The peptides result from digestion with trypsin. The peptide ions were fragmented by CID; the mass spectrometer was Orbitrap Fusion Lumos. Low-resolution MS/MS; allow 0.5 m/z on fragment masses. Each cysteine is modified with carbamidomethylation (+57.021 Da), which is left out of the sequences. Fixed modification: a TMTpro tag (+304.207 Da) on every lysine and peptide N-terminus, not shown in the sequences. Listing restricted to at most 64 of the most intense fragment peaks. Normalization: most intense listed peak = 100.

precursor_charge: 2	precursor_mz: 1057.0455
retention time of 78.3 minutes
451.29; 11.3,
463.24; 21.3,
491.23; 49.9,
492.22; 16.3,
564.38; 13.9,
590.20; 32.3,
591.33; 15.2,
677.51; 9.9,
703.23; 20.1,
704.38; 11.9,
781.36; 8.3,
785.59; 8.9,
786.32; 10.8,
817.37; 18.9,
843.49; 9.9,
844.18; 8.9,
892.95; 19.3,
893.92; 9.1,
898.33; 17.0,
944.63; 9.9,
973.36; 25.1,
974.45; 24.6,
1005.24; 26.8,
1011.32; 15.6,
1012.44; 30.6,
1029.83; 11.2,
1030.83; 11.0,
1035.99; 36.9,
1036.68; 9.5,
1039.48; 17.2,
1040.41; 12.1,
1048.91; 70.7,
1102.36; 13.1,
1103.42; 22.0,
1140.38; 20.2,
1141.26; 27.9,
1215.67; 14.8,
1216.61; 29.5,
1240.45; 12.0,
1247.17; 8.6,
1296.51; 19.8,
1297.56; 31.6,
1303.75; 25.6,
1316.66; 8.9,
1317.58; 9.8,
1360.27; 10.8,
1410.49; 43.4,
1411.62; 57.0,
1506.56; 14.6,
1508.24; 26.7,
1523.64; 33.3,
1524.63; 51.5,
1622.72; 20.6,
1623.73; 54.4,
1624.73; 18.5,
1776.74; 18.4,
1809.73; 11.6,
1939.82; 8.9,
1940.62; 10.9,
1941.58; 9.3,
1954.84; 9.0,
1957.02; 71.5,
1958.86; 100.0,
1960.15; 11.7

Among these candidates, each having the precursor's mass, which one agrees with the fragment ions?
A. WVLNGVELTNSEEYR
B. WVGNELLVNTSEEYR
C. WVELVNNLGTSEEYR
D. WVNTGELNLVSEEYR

The answer is WVLNGVELTNSEEYR, option A. For the b and y ions, the match counts are 15 for A, 6 for B, 5 for C and 5 for D.

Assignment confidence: high, 99%
Labelled peaks: a1 at 463.24, b1 at 491.23, b1+i at 492.22, b2 at 590.20, b2+i at 591.33, b3 at 703.23, b3+i at 704.38, b4 at 817.37, y7 at 898.33, b6 at 973.36, y8 at 1011.32, precursor-NH3^2 at 1048.91, b7 at 1102.36, y9 at 1140.38, b8 at 1215.67, y11 at 1296.51, b9 at 1316.66, y12 at 1410.49, y13-NH3 at 1506.56, y13 at 1523.64, y14 at 1622.72